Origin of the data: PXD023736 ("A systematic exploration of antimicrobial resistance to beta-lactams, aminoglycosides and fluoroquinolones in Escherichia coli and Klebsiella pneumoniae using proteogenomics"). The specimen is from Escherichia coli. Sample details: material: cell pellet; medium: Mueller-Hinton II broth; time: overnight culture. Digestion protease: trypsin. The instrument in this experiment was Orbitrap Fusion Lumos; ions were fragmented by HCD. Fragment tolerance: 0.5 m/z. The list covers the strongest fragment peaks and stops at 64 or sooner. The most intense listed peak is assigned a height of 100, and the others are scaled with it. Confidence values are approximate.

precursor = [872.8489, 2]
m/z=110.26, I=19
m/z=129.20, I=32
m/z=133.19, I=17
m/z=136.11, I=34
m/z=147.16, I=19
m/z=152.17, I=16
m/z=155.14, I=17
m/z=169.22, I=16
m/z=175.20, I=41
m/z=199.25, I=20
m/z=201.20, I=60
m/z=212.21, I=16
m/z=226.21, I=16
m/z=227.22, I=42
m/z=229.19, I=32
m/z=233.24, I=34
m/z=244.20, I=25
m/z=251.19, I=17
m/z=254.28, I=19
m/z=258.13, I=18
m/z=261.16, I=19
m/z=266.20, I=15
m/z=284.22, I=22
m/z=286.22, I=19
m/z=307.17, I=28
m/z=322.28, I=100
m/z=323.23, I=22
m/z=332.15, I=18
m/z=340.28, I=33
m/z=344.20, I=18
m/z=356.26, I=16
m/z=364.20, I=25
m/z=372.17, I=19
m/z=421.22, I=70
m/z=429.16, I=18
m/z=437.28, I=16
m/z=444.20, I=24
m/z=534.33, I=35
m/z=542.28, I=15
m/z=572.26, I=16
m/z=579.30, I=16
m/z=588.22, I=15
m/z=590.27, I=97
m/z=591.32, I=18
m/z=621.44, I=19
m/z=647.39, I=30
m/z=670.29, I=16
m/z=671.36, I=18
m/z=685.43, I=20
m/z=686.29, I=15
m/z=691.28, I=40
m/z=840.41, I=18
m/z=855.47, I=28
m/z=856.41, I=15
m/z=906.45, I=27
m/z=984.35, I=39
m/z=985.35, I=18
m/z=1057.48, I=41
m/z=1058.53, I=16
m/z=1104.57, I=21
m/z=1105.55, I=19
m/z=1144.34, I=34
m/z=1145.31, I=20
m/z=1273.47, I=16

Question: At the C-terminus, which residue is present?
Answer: Arginine, R.

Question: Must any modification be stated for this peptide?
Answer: Yes, the peptide bears carbamidomethylation on C6 and carbamidomethylation on C10.

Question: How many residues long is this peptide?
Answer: The peptide has 15 residues.

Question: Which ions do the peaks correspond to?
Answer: 175.20 (y1+ +R), 322.28 (y2+ +F), 437.28 (y3+ +D), 579.30 (y5+ +AA), 840.41 (y7+ +TC[+57.0215]), 984.35 (y9+ +GS), 1144.34 (y10+ +C[+57.0215]), 1273.47 (y11+ +E), 229.19 (b2+ +DL), 344.20 (b3+ +D), 201.20 (a2+), 444.20 (a4+), 985.35 (y9+ M+1), 1145.31 (y10+ M+1)

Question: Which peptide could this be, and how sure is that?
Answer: DLDQEC[+57.0215]GSTC[+57.0215]AADFR
Chance of being right: 99%